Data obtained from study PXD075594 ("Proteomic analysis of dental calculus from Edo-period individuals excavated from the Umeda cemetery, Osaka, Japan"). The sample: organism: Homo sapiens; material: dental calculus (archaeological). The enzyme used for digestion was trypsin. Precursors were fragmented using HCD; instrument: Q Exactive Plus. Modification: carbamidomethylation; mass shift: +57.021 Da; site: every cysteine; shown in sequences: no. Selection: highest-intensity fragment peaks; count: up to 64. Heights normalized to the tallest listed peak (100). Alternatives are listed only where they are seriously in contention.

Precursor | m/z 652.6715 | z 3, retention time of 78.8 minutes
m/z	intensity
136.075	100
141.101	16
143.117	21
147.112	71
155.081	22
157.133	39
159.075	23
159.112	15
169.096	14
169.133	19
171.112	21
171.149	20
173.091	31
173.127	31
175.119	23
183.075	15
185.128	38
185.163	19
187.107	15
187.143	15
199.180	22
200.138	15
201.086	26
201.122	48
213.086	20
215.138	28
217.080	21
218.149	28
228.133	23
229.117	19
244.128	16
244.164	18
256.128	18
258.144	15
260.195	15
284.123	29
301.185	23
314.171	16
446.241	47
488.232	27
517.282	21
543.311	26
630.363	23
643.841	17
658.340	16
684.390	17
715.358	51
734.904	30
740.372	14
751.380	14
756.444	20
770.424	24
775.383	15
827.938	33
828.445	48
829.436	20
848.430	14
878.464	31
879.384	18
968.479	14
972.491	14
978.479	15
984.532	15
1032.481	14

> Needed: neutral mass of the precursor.
(m/z − 1.00728) × 3 = 1954.993 Da.

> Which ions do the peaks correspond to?
  147.112 y1
  244.164 y2
  301.185 y3
  543.311 y5
  658.340 y6
  715.358 y7
  828.445 y8
  984.532 y10
  684.390 y14 2+
  734.904 y15 2+
  770.424 y16 2+
  827.938 y17 2+
  878.464 y18 2+
  201.086 b2
  183.075 b2-H2O
  284.123 b3-H2O
  173.091 a2
  228.133 int AVG

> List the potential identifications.
EATDATGRAVGVLGDLQ[+0.9840]GPK
Est. probability: 98%

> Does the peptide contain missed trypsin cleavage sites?
After R8; 1 in total.

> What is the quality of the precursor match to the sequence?
-1.7 ppm, based on a calculated m/z of 652.6726.